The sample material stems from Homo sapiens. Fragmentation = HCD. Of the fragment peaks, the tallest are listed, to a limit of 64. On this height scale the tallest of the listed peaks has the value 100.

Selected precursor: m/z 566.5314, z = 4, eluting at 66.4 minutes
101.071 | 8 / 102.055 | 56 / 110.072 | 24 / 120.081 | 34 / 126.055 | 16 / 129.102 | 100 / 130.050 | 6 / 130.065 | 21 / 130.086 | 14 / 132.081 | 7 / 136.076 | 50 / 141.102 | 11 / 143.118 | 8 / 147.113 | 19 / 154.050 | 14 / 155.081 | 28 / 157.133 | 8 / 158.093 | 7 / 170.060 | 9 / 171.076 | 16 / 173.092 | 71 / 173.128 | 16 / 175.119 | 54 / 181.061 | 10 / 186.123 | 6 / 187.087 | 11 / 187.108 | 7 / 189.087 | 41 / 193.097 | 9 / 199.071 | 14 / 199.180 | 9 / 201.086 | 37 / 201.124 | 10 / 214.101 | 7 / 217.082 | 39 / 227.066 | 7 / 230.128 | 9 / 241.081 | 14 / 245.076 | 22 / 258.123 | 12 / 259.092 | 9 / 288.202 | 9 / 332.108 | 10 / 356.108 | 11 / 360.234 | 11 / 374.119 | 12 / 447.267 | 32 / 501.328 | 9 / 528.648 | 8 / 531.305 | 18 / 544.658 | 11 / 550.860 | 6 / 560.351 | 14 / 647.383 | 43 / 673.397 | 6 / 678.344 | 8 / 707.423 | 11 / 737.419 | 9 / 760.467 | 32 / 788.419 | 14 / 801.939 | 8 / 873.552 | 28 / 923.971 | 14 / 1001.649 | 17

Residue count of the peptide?
The peptide has 20 residues.

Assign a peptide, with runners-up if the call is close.
AESEDEEEEDVKLLSISGKR (prob. 99%)

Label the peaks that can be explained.
173.092 = a2 | 102.055 = E immonium | 175.119 = y1 | 647.383 = y6 | 201.086 = b2 | 760.467 = y7 | 447.267 = y4 | 873.552 = y8 | 1001.649 = y9 | 923.971 = y16²⁺ | 560.351 = y5 | 374.119 = internal EDE | 360.234 = y3 | 356.108 = internal EDE-H2O | 332.108 = internal SED | 501.328 = y9²⁺ | 737.419 = y13²⁺ | 801.939 = y14²⁺ | 158.093 = y1-NH3 | 550.860 = y10²⁺

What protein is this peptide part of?
Nucleophosmin (NPM1, P06748), residues 123 to 142.

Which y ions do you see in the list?
y1, y3, y4, y5, y6, y7, y8, y9, y10, y13, y14 and y16.